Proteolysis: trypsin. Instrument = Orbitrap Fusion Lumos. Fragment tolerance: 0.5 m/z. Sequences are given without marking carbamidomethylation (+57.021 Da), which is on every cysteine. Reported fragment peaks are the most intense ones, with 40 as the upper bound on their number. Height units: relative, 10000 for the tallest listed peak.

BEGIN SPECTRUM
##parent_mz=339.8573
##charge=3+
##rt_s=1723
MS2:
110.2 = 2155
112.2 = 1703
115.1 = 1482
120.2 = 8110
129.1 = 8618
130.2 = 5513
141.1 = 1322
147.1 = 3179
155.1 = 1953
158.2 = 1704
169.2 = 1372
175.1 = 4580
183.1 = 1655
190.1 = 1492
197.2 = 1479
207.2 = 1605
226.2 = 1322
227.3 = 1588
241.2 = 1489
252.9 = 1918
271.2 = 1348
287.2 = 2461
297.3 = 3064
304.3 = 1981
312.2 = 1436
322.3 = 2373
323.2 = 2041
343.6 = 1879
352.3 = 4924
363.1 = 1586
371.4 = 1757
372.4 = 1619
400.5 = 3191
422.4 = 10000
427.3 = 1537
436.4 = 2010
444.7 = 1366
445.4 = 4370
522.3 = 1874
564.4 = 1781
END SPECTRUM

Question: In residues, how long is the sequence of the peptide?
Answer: 9 residues in total.

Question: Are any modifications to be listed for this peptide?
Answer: Nope.

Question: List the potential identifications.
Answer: KDISENALK
Confidence: 90%

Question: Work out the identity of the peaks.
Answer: y1-H2O (129.1), y1 (147.1), b2-H2O (226.2), b5++ (287.2), b8++ or y8-H2O++ (436.4), y8++ or y4 (445.4)